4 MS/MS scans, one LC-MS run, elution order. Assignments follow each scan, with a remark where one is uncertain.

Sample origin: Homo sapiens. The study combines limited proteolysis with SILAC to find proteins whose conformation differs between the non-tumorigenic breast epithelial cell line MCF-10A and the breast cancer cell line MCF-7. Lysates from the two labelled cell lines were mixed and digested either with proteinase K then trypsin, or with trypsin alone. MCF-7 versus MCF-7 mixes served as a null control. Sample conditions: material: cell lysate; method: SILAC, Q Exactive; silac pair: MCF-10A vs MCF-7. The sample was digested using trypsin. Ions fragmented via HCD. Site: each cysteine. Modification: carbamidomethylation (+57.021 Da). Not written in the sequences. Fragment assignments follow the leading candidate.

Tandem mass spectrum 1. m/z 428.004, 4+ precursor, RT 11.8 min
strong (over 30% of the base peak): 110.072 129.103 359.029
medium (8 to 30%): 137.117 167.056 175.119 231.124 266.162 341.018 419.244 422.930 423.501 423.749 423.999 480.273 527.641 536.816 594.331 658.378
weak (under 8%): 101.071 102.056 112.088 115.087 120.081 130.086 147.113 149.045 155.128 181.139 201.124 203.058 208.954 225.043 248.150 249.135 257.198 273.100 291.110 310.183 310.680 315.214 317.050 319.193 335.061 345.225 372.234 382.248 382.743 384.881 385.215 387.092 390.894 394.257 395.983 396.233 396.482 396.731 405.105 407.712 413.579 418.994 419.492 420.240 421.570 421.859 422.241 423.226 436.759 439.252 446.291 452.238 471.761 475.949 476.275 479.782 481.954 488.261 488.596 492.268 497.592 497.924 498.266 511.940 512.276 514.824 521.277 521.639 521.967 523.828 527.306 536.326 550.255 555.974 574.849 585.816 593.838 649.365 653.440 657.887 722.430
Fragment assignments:
- y1, 175.119
- y3, 345.225
- y5^2, 315.214
- y6^2, 372.234
- y7^2, 436.759
- y8^2, 480.273
- y9^2, 536.816
- y10^2, 594.331
- y11^2, 658.378
- y11^3, 439.252
- y12^2, 722.430
- y12^3, 481.954
- y13^3, 527.641
- y13^4, 395.983
- b2, 266.162
- b3, 394.257
- b5^2, 319.193
- y8-NH3^2, 471.761
- y10-NH3^2, 585.816
- y11-H2O^2, 649.365
- b2-H2O, 248.150
- b2-NH3, 249.135
- b5-NH3^2, 310.680
- prec-H2O^4, 423.501
- prec-NH3^4, 423.749
- immonium H, 110.072
- immonium R-NH3, 112.088
- y13^4 M+1, 396.233
- y13^4 M+2, 396.482
- y13^4 M+3, 396.731
- prec-NH3^4 M+1, 423.999
Top hit: KHKKDISQ(deam)NKRAVR, probability 80%; KHKKDISQN(deam)KRAVR, probability 20%

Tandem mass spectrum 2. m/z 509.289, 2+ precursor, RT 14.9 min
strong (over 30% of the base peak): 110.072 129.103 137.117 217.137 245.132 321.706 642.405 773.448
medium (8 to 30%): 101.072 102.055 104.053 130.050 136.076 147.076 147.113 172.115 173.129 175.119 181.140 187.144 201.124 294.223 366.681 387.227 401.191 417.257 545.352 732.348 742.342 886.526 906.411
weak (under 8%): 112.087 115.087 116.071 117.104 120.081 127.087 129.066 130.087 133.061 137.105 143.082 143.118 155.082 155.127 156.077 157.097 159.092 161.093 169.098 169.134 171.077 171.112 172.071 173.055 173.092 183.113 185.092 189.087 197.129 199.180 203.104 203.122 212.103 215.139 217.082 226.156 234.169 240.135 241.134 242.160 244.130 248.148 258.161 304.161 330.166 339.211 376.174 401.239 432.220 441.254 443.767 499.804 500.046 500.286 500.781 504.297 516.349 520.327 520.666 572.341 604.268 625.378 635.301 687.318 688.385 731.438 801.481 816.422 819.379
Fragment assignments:
- y1, 175.119
- y3, 417.257
- y4, 545.352
- y5, 642.405
- y5^2, 321.706
- y6, 773.448
- y6^2, 387.227
- y7, 886.526
- y7^2, 443.767
- b2, 245.132
- b3, 376.174
- y5-NH3, 625.378
- a2, 217.137
- prec-H2O^2, 500.286
- prec-NH3^2, 500.781
- internal PK, 226.156
- immonium M, 104.053
- immonium R-NH3, 112.087
Top hit: MLMPKKNR, probability 99%
Modified residues: none
Intensity explained: 42%

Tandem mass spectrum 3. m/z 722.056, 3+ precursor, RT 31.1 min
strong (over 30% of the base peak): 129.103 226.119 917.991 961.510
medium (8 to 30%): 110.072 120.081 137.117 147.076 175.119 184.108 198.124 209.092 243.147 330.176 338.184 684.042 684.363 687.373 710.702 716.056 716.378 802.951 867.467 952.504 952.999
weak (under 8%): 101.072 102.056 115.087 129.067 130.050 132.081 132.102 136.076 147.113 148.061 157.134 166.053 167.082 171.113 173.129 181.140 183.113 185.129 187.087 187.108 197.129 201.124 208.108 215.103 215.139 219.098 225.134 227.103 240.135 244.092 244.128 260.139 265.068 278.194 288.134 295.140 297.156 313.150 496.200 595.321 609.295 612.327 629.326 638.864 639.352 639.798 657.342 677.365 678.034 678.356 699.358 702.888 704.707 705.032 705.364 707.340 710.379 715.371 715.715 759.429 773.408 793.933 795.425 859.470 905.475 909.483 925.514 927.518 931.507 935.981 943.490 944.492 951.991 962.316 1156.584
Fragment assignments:
- y1, 175.119
- y2, 338.184
- y4, 595.321
- y10^2, 638.864
- y11^2, 702.888
- y12^2, 759.429
- y13^2, 802.951
- y14^2, 867.467
- y15^2, 917.991
- y15^3, 612.327
- y16^2, 961.510
- y17^3, 684.042
- b2, 243.147
- b3, 330.176
- y13-H2O^2, 793.933
- y15-NH3^2, 909.483
- y16-H2O^2, 952.504
- y16-NH3^2, 952.999
- b2-H2O, 225.134
- b2-NH3, 226.119
- b3-NH3, 313.150
- b16-NH3^2, 905.475
- prec-H2O^3, 716.056
- prec-NH3^3, 716.378
- internal SL-CO, 173.129
- internal SL-H2O, 183.113
- internal SL, 201.124
- immonium Q, 101.072
- immonium E, 102.056
- immonium Y, 136.076
Top hit: NKSTESLQANVQRLKEYR, probability 99%
Modified residues: none
Intensity explained: 52%

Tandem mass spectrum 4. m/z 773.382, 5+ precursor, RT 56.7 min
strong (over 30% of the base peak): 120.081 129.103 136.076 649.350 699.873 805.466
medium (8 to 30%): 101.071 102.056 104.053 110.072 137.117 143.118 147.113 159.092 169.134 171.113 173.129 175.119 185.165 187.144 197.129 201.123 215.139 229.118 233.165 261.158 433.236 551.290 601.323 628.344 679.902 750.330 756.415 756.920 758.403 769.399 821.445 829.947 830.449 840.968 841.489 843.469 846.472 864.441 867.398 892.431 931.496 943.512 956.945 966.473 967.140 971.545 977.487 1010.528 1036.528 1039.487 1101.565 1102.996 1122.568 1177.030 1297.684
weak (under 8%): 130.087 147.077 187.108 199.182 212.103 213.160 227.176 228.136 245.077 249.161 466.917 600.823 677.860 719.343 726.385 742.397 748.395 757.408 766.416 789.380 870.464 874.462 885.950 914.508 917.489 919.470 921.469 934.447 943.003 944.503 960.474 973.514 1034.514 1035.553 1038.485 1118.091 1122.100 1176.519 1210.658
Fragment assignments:
- y1, 175.119
- y10, 1101.565
- y10^2, 551.290
- y11^2, 600.823
- y12, 1297.684
- y12^2, 649.350
- y12^3, 433.236
- y13^2, 699.873
- y13^3, 466.917
- y14^2, 756.415
- y15^2, 829.947
- b2, 229.118
- b7, 867.398
- b8, 966.473
- b16^2, 892.431
- b17^2, 956.945
- b18^2, 1038.485
- b19^2, 1102.996
- b20^2, 1176.519
- y15-NH3^2, 821.445
- y16-NH3^2, 885.950
- a2, 201.123
- internal PV-CO, 169.134
- internal LT-CO, 187.144
- internal PV, 197.129
- internal LT, 215.139
- internal FL-CO, 233.165
- internal FL, 261.158
- immonium E, 102.056
- immonium M, 104.053
- immonium F, 120.081
- immonium Y, 136.076
- y11^2 M+1, 601.323
- y14^2 M+1, 756.920
- y15^2 M+1, 830.449
- b20^2 M+1, 1177.030
Top hit: IDKTDYMVGSYGPRAEEYEFLTPVEEAPKGMLAR, probability 90%
Modified residues: none
Intensity explained: 53%